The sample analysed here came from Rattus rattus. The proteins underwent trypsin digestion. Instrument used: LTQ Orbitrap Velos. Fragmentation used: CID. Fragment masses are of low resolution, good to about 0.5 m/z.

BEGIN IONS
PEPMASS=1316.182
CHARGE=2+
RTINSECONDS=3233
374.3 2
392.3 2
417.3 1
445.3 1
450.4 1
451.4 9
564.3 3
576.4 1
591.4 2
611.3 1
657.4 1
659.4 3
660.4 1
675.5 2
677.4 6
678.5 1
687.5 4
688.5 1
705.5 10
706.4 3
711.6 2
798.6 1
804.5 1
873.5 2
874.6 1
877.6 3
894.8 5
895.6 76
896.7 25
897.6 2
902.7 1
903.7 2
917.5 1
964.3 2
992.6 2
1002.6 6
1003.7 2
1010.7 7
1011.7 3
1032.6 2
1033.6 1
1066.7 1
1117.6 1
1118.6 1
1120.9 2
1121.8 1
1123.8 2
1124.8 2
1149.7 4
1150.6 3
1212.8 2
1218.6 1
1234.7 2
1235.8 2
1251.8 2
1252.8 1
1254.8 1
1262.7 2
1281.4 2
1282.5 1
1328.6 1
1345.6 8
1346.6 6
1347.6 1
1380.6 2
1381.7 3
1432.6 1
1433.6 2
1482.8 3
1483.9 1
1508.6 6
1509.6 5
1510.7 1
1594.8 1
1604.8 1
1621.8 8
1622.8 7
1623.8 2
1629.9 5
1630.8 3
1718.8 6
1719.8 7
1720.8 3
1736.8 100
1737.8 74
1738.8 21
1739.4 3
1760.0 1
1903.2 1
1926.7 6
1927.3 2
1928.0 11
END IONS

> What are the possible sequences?
1. [iTRAQ8plex]-SPSEPAEFC[Carbamidomethyl]AQLDPSFIK[iTRAQ8plex], probability 99%

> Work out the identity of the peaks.
- 1736.8: b13
- 895.6: y5
- 1737.8: b13 M+1
- 896.7: y5 M+1
- 705.5: b4
- 451.4: y1
- 1621.8: b12
- 1622.8: b12 M+1
- 1010.7: y6
- 1508.6: b11
- 1002.6: b7
- 1718.8: b13-H2O
- 677.4: a4
- 1629.9: y11
- 1509.6: b11 M+1
- 1149.7: b8
- 687.5: b4-H2O
- 564.3: y2
- 1630.8: y11 M+1
- 877.6: y5-H2O
- 706.4: b4 M+1
- 1011.7: y6 M+1
- 1150.6: b8 M+1
- 1482.8: y10
- 873.5: b6
- 1123.8: y7
- 392.3: b1
- 1234.7: y8-NH3
- 1380.6: b10
- 1124.8: y7 M+1
- 711.6: y3
- 1003.7: b7 M+1
- 1235.8: y8-NH3 M+1
- 688.5: b4-H2O M+1
- 874.6: b6 M+1
- 1483.9: y10 M+1

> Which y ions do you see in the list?
y1, y2, y3, y5, y6, y7, y10 and y11.

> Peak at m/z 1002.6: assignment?
m/z 1002.6 is assigned as b7, that is, the first 7 residues (SPSEPAE), charge 1+.

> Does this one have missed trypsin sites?
Zero missed sites.

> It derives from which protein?
3-mercaptopyruvate sulfurtransferase (Mpst, P97532, Rattus norvegicus), residues 147 to 164.